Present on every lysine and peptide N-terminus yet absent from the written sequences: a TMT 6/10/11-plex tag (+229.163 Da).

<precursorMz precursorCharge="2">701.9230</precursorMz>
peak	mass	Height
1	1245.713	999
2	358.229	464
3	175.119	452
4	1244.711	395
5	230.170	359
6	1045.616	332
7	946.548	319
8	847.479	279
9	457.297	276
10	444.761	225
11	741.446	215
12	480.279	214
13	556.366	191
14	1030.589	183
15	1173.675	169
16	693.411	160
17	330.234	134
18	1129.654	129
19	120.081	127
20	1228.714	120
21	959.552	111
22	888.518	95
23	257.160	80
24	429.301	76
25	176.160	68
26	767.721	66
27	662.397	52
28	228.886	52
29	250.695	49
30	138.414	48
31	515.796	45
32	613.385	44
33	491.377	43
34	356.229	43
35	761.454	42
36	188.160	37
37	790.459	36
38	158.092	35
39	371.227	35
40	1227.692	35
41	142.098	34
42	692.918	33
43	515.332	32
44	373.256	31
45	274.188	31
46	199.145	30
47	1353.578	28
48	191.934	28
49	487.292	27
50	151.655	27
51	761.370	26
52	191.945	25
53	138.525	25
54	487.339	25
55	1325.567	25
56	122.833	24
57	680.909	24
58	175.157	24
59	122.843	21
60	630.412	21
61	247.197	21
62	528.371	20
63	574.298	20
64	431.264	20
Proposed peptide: QVVGQFAAVVR
Conf.: firm
Competing matches: none found
Modified residues: only the fixed ones | Precursor error: +1.4 ppm | Bonds covered: 10 of 10 | Source protein: Large ribosomal subunit protein uL6 (rplF, A0A2A5L393) | Residues: 137-147 | Order taken from the database: none
Peak identities:
ion	m/z
imm. F	120.081
y1-NH3+	158.092
y1+	175.119
int. VV	199.145
tag ion	230.170
y2-NH3+	257.160
y2+	274.188
a1+	330.234
y3-NH3+	356.229
b1+	358.229
y3+	373.256
a2+	429.301
b2+	457.297
y5+	515.332
a3+	528.371
b3+	556.366
b4+	613.385
y6+	662.397
prec-H2O++	692.918
prec-NH3++	693.411
b5+	741.446
y7+	790.459
y8+	847.479
b6+	888.518
y9+	946.548
b7+	959.552
b8+	1030.589
y10+	1045.616
b9+	1129.654

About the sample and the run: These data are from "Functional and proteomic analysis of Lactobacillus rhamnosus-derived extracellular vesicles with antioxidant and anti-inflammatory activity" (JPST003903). The analysed material came from Lacticaseibacillus rhamnosus. The study compares the proteomes of naturally secreted extracellular vesicles (EVs) and artificially generated cell-derived vesicles (CDVs) from a water kefir isolate of Lactobacillus rhamnosus. The vesicle types were also compared in antioxidant and anti-inflammatory cell assays. Six samples were TMT 6-plex labelled and pooled into one LC-MS/MS run. Enzymatic digestion was performed using trypsin. Frag. method: HCD.